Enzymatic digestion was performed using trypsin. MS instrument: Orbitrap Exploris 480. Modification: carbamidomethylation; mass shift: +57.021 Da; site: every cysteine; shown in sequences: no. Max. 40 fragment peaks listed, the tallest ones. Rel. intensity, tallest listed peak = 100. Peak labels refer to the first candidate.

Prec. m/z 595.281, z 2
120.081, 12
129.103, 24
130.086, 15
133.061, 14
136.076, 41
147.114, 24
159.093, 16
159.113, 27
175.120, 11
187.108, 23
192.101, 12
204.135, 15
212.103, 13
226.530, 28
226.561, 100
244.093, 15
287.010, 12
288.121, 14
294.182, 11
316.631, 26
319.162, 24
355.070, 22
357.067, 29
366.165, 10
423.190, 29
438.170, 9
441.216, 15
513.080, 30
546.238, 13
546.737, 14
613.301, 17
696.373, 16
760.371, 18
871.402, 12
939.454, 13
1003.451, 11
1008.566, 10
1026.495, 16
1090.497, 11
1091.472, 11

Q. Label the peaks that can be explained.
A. 147.114 is y1 +K | 294.182 is y2 +F | 441.216 is y3 +M[+15.9949] | 613.301 is y5 +TA | 760.371 is y6 +F | 1003.451 is y8 +DQ | 1090.497 is y9 +S | 187.108 is b2 +VS | 129.103 is y1-H2O | 130.086 is y1-NH3 | 696.373 is y6-CH4SO | 871.402 is y7-NH3 | 939.454 is y8-CH4SO | 1026.495 is y9-CH4SO | 159.113 is a2 | 120.081 is immonium F

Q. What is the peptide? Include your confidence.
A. VSDQFTAM[+15.9949]FK
Conf.: confident, 99%
Close rivals: -